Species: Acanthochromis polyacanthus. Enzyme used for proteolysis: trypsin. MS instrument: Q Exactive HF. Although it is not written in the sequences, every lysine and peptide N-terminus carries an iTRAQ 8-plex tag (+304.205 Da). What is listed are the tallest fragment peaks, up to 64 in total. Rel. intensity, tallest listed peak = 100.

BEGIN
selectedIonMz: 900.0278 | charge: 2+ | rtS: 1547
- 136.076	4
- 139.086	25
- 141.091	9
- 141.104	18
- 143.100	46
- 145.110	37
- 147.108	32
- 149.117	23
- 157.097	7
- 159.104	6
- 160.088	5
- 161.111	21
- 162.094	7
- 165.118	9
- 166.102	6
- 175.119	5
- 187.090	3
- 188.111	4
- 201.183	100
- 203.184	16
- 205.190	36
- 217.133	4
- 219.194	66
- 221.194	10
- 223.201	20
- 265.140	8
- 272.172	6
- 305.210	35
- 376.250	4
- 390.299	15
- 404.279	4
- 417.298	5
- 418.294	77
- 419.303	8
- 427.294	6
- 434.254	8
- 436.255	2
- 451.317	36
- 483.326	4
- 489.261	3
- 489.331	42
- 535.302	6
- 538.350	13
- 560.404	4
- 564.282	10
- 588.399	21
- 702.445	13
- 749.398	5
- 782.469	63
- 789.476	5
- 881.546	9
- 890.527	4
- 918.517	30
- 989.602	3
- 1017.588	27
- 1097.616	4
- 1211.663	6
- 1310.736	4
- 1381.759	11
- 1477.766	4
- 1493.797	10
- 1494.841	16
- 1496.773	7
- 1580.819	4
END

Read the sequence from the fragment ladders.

The precursor ion at m/z 900.0278 carries charge 2+, so its neutral mass is 1798.041 Da.

y fragments, read from the C-terminus, starting with one water and one proton (19.018):
y1 451.317: +432.299 = K(+304.21)
y2 538.350: +87.033 = S
y4 782.469: +244.119 = possibly F + P, or L/I + M (order not shown)
y5 881.546: +99.077 = V
y7 1097.616: +216.070 = possibly D + T, or E + S (order not shown)
y8 1211.663: +114.047 = N
y9 1310.736: +99.073 = V
y10 1381.759: +71.023 = A
Last y -> MH+ (whole peptide): 417.29 = L/I with the terminal +304.21

Start at 1.007 (a proton) and follow the b series from the N-terminus:
b1 418.294: +417.287 = L/I with the terminal +304.21
b2 489.331: +71.037 = A
b3 588.399: +99.068 = V
b4 702.445: +114.046 = N
b5 789.476: +87.031 = S
b6 918.517: +129.041 = E
b7 1017.588: +99.071 = V

Putting the steps together: LAVNSEV[gap 244.119]SK. This is not a full sequence. Each L may be isoleucine.

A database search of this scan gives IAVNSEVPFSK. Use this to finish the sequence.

- PF: calculated 244.121, observed 244.119
Its calculated mass is 1798.045 Da, and the precursor gives 1798.041.

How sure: confident
Marked peaks: 418.29 b1 | 782.47 y4 | 489.33 b2 | 451.32 y1 | 305.21 tag ion | 918.52 b6 | 1017.59 b7 | 588.40 b3 | 390.30 a1 | 702.45 b4 | 538.35 y2 | 1381.76 y10 | 881.55 y5 | 1211.66 y8 | 789.48 b5 | 890.53 a6 | 1310.74 y9 | 1097.62 y7 | 560.40 a3